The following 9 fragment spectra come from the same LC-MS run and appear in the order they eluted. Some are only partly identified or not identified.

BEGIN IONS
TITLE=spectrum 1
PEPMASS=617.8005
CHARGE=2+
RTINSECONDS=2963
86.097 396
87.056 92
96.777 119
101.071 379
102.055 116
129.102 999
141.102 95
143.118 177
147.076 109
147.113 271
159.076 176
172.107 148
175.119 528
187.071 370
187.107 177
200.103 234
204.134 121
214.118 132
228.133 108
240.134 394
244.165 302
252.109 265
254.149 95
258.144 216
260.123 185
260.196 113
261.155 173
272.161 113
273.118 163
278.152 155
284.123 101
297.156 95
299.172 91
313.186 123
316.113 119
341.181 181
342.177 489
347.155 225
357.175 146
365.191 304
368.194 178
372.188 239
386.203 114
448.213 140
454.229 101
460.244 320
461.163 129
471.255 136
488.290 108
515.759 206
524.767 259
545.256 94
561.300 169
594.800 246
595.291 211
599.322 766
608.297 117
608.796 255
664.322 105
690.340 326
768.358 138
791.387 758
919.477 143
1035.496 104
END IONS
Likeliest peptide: GEEKTEITGS(fo)R
Posterior probability: 70%
Alternative assignments: GEEKTEIT(fo)GSR (prob. 15%)
Assignments, assuming the first: 86.097 is immonium L/I | 102.055 is immonium E | 159.076 is a2 | 175.119 is y1 | 187.071 is b2 | 254.149 is int(ITG-H2O) | 272.161 is int(ITG) | 273.118 is y2-NH3 | 316.113 is b3 | 448.213 is y4 | 460.244 is y8++ | 515.759 is y9-H2O++ | 524.767 is y9++ | 545.256 is b5 | 561.300 is y5 | 608.796 is precursor-H2O++ | 690.340 is y6 | 791.387 is y7 | 919.477 is y8

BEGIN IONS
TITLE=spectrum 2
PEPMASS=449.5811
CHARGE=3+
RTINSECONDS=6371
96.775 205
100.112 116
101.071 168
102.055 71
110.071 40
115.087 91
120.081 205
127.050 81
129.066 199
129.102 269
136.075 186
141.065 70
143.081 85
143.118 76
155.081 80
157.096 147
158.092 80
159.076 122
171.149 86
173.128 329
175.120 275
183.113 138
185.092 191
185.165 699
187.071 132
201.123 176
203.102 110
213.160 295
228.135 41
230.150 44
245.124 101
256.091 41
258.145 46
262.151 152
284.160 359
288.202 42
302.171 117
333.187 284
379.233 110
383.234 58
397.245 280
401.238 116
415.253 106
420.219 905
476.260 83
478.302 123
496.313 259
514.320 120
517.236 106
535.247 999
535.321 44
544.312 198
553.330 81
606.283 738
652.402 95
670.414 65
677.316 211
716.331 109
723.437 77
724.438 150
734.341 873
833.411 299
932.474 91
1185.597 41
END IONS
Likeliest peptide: VITTVVGAADSASR
Posterior probability: 99%
Modified residues: none | Formula: C56H99N17O21 | Residues the ladder does not order: V1-I2
Assignments: 101.071 is int(GA-CO) | 115.087 is int(AA-CO) | 129.066 is int(GA) | 129.102 is int(VG-CO) | 141.065 is int(SA-H2O) | 143.081 is int(AA) | 157.096 is int(VG) | 158.092 is y1-NH3 | 159.076 is int(SA) | 173.128 is int(TV-CO) | 175.120 is y1 | 183.113 is int(TV-H2O) | 185.092 is int(TT-H2O) | 185.165 is a2 | 187.071 is int(AD) | 201.123 is int(TV) | 203.102 is int(TT) | 213.160 is b2 | 228.135 is int(VGA) | 245.124 is y2-NH3 | 262.151 is y2 | 284.160 is int(TTV-H2O) | 302.171 is int(TTV) | 333.187 is y3 | 397.245 is b4-H2O | 401.238 is int(TTVV) | 415.253 is b4 | 420.219 is y4 | 496.313 is b5-H2O | 514.320 is b5 | 517.236 is y5-H2O | 535.247 is y5 | 606.283 is y6 | 652.402 is b7-H2O | 670.414 is b7 | 677.316 is y7 | 716.331 is y8-H2O | 723.437 is b8-H2O | 734.341 is y8 | 833.411 is y9 | 932.474 is y10

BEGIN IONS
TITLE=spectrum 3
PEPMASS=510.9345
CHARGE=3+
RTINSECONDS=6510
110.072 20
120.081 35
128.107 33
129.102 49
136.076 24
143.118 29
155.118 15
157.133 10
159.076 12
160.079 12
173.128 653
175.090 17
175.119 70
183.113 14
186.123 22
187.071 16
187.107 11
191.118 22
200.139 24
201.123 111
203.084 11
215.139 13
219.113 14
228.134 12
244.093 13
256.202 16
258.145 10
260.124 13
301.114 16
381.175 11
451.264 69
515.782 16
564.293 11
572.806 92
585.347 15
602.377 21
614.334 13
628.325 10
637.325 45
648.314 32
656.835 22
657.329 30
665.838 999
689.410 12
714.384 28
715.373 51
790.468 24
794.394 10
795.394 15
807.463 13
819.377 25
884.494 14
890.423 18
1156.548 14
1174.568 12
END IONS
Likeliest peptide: TVGENEGIESALRR
Posterior probability: 99%
Modified residues: none | Formula: C62H107N21O24 | Residues the ladder does not order: G7-E9, S10-R13
Assignments: 159.076 is int(SA) | 173.128 is a2 | 175.119 is y1 | 183.113 is b2-H2O | 187.071 is int(GE) | 201.123 is b2 | 244.093 is int(EN) | 258.145 is b3 | 301.114 is int(GEN) | 451.264 is y8++ | 515.782 is y9++ | 564.293 is y10-NH3++ | 572.806 is y10++ | 585.347 is y5-NH3 | 602.377 is y5 | 628.325 is y11-H2O++ | 637.325 is y11++ | 656.835 is y12-H2O++ | 657.329 is y12-NH3++ | 665.838 is y12++ | 714.384 is y6-NH3 | 715.373 is y13++ | 884.494 is y8-NH3

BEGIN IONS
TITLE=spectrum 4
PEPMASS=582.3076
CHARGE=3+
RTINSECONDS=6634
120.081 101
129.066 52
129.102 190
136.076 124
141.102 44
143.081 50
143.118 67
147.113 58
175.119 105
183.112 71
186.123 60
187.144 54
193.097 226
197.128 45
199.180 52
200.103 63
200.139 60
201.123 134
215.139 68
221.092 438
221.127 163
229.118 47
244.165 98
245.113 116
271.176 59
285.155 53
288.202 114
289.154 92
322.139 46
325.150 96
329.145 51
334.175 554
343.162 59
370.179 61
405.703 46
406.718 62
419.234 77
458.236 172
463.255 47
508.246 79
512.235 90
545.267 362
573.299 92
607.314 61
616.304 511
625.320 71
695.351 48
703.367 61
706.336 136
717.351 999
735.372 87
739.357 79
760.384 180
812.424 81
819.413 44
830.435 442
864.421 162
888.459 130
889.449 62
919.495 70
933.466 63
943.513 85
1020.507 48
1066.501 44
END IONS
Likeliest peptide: unknown

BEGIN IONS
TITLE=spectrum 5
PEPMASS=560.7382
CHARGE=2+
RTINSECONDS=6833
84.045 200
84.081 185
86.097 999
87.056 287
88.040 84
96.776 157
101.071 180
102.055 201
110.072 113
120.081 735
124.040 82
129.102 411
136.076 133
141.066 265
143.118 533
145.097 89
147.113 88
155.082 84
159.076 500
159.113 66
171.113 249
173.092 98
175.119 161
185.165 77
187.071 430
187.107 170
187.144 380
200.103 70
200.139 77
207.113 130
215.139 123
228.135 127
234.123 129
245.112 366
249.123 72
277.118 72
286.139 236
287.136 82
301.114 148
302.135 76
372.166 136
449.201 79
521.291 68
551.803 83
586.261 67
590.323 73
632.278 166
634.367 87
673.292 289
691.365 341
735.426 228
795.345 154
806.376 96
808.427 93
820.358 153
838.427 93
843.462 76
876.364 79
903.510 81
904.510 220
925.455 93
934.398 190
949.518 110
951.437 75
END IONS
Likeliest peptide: GENFSHFGPE
Posterior probability: 99%
Modified residues: none | Formula: C50H65N13O17 | Residues the ladder does not order: G1-E2, P9-E10
Assignments: 84.045 is immonium E-H2O | 87.056 is immonium N | 102.055 is immonium E | 110.072 is immonium H | 120.081 is immonium F | 159.076 is a2 | 187.071 is b2 | 245.112 is y2 | 301.114 is b3 | 302.135 is y3 | 372.166 is int(FSH) | 449.201 is y4 | 586.261 is y5 | 673.292 is y6 | 820.358 is y7 | 876.364 is b8 | 934.398 is y8

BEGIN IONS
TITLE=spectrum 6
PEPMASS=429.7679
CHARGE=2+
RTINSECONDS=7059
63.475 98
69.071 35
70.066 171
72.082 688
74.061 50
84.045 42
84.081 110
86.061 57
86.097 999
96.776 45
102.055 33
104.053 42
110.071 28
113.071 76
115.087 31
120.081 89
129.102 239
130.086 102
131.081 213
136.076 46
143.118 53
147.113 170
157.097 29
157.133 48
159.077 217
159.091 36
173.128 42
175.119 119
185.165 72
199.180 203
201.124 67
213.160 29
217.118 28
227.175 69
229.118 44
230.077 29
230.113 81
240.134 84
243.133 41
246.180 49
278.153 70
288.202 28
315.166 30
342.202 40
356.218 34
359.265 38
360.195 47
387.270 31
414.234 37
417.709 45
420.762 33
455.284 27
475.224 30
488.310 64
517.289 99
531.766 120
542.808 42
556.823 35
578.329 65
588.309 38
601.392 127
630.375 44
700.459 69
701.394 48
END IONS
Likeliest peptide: KELELVK
Posterior probability: 85%
Modified residues: none | Formula: C39H71N9O12 | Residues the ladder does not order: K1-E2
Assignments: 72.082 is immonium V | 84.045 is immonium E-H2O | 84.081 is immonium K-NH3 | 86.097 is immonium L/I | 102.055 is immonium E | 129.102 is y1-H2O | 130.086 is y1-NH3 | 147.113 is y1 | 240.134 is b2-H2O | 246.180 is y2 | 342.202 is int(ELV) | 356.218 is int(LEL) | 359.265 is y3 | 420.762 is precursor-H2O++ | 455.284 is int(LELV) | 488.310 is y4 | 601.392 is y5

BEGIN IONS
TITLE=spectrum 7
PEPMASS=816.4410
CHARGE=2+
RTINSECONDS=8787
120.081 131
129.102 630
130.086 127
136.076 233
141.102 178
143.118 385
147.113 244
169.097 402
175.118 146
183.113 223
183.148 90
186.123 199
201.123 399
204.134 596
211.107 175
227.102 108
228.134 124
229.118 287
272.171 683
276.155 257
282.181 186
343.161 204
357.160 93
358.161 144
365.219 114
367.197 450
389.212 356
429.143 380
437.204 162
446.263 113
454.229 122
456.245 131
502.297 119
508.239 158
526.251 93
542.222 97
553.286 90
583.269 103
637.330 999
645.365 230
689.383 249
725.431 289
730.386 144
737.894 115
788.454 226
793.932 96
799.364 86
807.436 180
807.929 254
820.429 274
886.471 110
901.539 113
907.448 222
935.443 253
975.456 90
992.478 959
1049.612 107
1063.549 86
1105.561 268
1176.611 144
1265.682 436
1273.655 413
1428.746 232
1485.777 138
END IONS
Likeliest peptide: (cam)-LGDLLRPLNSEYGK
Posterior probability: 35%
Alternative assignments: (cam)-LGDILRPLNSEYGK (prob. 35%)
Assignments, assuming the first: 129.102 is y1-H2O | 130.086 is y1-NH3 | 136.076 is immonium Y | 143.118 is a1 | 147.113 is y1 | 186.123 is y2-H2O | 204.134 is y2 | 228.134 is b2 | 343.161 is b3 | 367.197 is y3 | 454.229 is y8++ | 456.245 is b4 | 583.269 is y5 | 645.365 is y11++ | 725.431 is b6 | 807.436 is precursor-H2O++ | 807.929 is precursor-NH3++ | 907.448 is y8 | 1049.612 is b9 | 1063.549 is y9 | 1265.682 is b11 | 1428.746 is b12 | 1485.777 is b13

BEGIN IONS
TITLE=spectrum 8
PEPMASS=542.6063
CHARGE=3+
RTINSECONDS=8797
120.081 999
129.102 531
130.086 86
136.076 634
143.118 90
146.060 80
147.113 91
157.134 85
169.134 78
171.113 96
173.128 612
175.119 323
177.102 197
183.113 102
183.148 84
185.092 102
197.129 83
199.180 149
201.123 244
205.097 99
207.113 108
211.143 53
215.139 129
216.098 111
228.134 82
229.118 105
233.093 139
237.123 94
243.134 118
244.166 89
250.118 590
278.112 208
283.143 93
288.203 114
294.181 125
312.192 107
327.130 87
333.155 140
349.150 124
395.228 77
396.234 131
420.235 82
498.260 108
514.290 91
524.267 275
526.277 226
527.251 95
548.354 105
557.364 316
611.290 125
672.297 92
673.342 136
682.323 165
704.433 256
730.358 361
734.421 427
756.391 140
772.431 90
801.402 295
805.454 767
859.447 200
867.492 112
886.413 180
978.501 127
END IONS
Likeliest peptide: (cam)-VGGLNLEGFASPHDR
Posterior probability: 35%
Assignments: 120.081 is immonium F | 129.102 is a1 | 175.119 is y1 | 205.097 is y3-H2O++ | 228.134 is int(GGL) | 333.155 is y6-NH3++ | 498.260 is b5 | 524.267 is y4 | 611.290 is y5 | 682.323 is y6 | 886.413 is y8

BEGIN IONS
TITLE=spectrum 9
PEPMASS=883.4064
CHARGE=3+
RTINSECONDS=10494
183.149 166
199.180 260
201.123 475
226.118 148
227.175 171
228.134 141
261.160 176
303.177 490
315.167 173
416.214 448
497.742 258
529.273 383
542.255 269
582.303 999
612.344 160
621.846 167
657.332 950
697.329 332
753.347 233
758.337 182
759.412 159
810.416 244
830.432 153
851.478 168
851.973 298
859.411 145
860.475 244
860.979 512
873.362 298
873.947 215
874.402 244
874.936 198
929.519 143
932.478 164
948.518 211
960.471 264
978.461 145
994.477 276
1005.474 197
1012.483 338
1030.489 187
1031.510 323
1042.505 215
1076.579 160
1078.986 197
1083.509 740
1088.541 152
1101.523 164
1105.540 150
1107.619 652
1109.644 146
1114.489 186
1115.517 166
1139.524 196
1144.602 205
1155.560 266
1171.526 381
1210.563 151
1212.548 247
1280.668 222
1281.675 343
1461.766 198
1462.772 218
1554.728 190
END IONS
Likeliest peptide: LFVC(cam)DEQLTETVEPIDGGDPQER picked at isotope +1
Posterior probability: 65%
Alternative assignments: LFVC(cam)DEQ(deam)LTETVEPIDGGDPQER (prob. 25%)
Assignments, assuming the first: 261.160 is b2 | 529.273 is y4 | 542.255 is y10++ | 758.337 is y7 | 873.362 is y8 | 1005.474 is b8 | 1083.509 is y10 | 1212.548 is y11

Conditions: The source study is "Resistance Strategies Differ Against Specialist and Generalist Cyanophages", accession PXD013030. The sample: organism: Synechococcus; treatment: cyanophage infection. Enzyme used for proteolysis: trypsin. Mass spectrometer: Q Exactive. Fragmentation method: HCD.